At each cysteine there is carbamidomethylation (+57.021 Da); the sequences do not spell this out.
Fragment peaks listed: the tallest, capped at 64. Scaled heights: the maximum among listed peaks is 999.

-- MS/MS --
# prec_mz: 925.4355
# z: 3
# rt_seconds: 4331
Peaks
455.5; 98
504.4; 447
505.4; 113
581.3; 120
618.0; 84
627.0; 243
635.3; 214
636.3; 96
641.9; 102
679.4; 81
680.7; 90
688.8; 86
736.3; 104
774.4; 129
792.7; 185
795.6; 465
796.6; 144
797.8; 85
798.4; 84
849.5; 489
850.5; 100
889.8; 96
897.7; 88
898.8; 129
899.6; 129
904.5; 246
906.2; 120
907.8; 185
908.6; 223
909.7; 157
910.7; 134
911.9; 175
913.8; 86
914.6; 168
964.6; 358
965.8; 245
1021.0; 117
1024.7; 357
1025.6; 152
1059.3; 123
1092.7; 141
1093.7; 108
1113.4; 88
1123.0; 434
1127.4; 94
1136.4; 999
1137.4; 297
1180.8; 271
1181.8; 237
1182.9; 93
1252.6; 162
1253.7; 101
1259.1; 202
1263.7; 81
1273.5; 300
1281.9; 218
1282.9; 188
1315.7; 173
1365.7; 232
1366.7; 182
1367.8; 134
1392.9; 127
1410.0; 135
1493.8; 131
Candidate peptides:
- M(ox)TPSGYT(-h2o)LDQCIQTGVDNPGHPFIK (prob. 0.30)
- M(ox)TPSGYTLD(-h2o)QCIQTGVDNPGHPFIK (prob. 0.20)
- M(ox)T(-h2o)PSGYTLDQCIQTGVDNPGHPFIK (prob. 0.20)
- M(ox)TPS(-h2o)GYTLDQCIQTGVDNPGHPFIK (prob. 0.15)
The site of the modification is ambiguous.
Protein match: Creatine kinase S-type, mitochondrial (Ckmt2, Q6P8J7)
Measured neutral mass: 2773.285 Da
Matched peaks, taking the likeliest candidate: 504.4 y4; 795.6 y7; 455.5 y8++; 1024.7 y9; 1180.8 y11; 1281.9 y12; 1410.0 y13; 906.2 y16++; 1263.7 y23++; 849.5 b8; 964.6 b9; 1092.7 b10; 1252.6 b11; 1365.7 b12; 1493.8 b13; 1136.4 b21++; 635.3 b6-H2O; 505.4 y4 13C; 636.3 b6-H2O 13C; 796.6 y7 13C; 850.5 b8 13C; 965.8 b9 13C; 1025.6 y9 13C; 1093.7 b10 13C; 1181.8 y11 13C; 1253.7 b11 13C; 1282.9 y12 13C; 1366.7 b12 13C

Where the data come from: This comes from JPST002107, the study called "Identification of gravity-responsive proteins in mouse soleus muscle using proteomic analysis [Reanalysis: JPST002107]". Taxonomy: Mus musculus. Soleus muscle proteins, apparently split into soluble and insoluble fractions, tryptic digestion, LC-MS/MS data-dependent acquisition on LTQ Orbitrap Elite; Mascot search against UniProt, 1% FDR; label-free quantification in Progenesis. Sample details: strain: C57BL/6J; material: soleus muscle; treatment: hypergravity. The protease used was trypsin. For these measurements the instrument was LTQ Orbitrap Elite. Fragment masses are of low resolution, good to about 0.5 m/z.